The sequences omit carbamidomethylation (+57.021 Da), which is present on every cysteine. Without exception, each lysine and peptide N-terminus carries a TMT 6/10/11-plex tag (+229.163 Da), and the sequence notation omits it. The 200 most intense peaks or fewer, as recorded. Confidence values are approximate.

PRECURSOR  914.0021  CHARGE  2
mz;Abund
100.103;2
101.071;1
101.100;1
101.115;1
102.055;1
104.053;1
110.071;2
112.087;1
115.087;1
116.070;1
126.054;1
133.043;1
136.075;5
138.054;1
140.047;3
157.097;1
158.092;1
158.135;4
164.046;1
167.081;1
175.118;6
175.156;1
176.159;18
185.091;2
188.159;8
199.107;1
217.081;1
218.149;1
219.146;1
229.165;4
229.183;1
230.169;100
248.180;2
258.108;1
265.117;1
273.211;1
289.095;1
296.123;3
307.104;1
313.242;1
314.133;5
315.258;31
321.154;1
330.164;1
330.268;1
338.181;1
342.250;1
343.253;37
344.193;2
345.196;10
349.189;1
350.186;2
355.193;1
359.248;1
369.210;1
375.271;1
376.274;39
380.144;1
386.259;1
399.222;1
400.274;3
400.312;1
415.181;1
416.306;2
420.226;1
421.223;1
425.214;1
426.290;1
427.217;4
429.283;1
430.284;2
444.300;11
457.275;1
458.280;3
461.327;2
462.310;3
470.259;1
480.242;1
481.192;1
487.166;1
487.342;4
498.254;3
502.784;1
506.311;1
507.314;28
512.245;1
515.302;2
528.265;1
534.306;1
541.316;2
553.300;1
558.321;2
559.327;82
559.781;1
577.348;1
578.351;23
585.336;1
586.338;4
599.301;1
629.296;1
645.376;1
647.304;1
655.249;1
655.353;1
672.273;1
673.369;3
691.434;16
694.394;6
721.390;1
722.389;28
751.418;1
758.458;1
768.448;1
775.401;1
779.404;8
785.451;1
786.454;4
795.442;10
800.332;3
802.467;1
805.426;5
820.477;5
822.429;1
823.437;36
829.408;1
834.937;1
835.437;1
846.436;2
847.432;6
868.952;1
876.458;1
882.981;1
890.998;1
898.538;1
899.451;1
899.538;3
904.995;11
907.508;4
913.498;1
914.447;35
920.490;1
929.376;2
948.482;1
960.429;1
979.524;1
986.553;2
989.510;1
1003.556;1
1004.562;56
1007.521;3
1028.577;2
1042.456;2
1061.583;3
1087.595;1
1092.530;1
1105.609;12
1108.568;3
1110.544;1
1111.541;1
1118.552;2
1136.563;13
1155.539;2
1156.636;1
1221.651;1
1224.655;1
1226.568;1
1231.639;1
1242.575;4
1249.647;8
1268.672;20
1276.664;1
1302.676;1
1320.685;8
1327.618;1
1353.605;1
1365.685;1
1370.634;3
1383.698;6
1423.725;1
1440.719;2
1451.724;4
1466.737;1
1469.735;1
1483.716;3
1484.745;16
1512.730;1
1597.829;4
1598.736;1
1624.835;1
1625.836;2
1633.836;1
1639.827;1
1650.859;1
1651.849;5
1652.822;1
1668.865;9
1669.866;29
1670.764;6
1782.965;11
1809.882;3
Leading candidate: ITDYTPSELAMK
Estimated probability: 0.99
Calculated monoisotopic mass: 1825.9901 Da
Precursor mass error: -0.3 ppm
Bonds covered: 11 of 11
Source protein: Fructose-bisphosphate aldolase (NEMVEDRAFT_v1g244812, A7SF13)
Taxon: Nematostella vectensis
Measured neutral mass: 1825.990 Da
Order taken from the database: none
Explained peaks: {"376.274": "y1", "507.314": "y2", "578.351": "y3", "691.434": "y4", "820.477": "y5", "907.508": "y6", "1004.562": "y7", "502.784": "y7²⁺", "1105.609": "y8", "1268.672": "y9", "1383.698": "y10", "1484.745": "y11", "343.253": "b1", "444.300": "b2", "559.327": "b3", "722.389": "b4", "823.437": "b5", "920.490": "b6", "1007.521": "b7", "1136.563": "b8", "1249.647": "b9", "1320.685": "b10", "1451.724": "b11", "359.248": "y1-NH3", "802.467": "y5-H2O", "986.553": "y7-H2O", "1087.595": "y8-H2O", "1365.685": "y10-H2O", "1466.737": "y11-H2O", "426.290": "b2-H2O", "541.316": "b3-H2O", "805.426": "b5-H2O", "989.510": "b7-H2O", "1118.552": "b8-H2O", "1231.639": "b9-H2O", "1302.676": "b10-H2O", "315.258": "a1", "416.306": "a2", "694.394": "a4", "795.442": "a5", "979.524": "a7", "1108.568": "a8", "1221.651": "a9", "1423.725": "a11", "904.995": "parent-H2O²⁺", "157.097": "int. PS-CO", "167.081": "int. PS-H2O", "185.091": "int. PS", "199.107": "int. TP", "217.081": "int. TD", "265.117": "int. YT", "296.123": "int. PSE-H2O", "314.133": "int. PSE", "330.164": "int. SEL", "380.144": "int. TDY", "415.181": "int. TPSE", "427.217": "int. PSEL", "481.192": "int. TDYT", "498.254": "int. PSELA", "629.296": "int. PSELAM", "102.055": "imm E", "104.053": "imm M", "136.075": "imm Y", "230.169": "intact tag"}

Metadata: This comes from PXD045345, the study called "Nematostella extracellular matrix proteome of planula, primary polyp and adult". Sample origin: Nematostella vectensis. Sample details: material: decellularized mesoglea (extracellular matrix). Proteins were subjected to digestion with trypsin. Tandem mass spectra were obtained on Q Exactive.